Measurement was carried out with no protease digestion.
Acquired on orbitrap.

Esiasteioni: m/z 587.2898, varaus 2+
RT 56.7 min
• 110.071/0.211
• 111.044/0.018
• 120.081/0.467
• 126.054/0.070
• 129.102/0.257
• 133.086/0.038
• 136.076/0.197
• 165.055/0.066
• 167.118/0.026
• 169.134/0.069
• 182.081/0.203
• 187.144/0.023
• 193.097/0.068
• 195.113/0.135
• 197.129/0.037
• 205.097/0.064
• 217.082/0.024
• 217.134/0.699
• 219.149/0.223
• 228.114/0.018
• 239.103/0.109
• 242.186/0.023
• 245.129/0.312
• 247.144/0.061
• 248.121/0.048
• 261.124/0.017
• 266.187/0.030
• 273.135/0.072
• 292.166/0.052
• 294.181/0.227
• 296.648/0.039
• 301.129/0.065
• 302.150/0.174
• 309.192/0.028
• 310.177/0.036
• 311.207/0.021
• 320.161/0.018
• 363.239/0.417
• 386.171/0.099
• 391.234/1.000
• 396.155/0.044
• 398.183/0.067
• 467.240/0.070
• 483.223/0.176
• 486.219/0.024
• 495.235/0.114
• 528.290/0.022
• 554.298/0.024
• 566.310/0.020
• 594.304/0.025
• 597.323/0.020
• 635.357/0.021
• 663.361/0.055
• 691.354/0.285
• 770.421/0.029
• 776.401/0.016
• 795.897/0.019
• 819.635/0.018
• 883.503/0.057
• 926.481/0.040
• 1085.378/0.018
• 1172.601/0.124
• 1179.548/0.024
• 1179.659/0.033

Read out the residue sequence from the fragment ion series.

The precursor at m/z 587.2898, charge 2+, has a neutral mass of 1172.565 Da.

y ladder from the C-terminus, baseline water + proton = 19.018:
y1 182.081: +163.063 = Y
y2 239.103: +57.022 = G
y3 386.171: +147.068 = F
y4 483.223: +97.052 = P
y? 776.401: +293.178 = a gap consistent with H + R
MH+ minus the last y ion: 397.17 = unidentified residues

b-ion ladder, read starting at the N-terminus, from a single proton (1.007):
b2 301.129: +300.122 = a gap consistent with H + Y, or N + W
b3 398.183: +97.054 = P
b4 495.235: +97.052 = P
b6 691.354: +196.119 = a gap consistent with P + V

These singly charged ions give only part of the sequence: [gap 300.122]PP[gap 196.119]PFGY.

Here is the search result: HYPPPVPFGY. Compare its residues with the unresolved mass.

300.122 = HY (calculated 300.122)
196.119 = PV (calculated 196.121)
Total: 1172.565 Da calculated, 1172.565 Da from the precursor.

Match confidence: 0.99
Fragment assignments: imm. H 110.071; imm. F 120.081; imm. Y 136.076; y1 182.081; y2 239.103; a2 273.135; int. PPP 292.166; int. PPV 294.181; b5^2 296.648; b2 301.129; int. PFG 302.150; y3 386.171; int. PPPV 391.234; b3 398.183; a4 467.240; y4 483.223; b4 495.235; int. PPPVPF 635.357; a6 663.361; b6 691.354; y7 776.401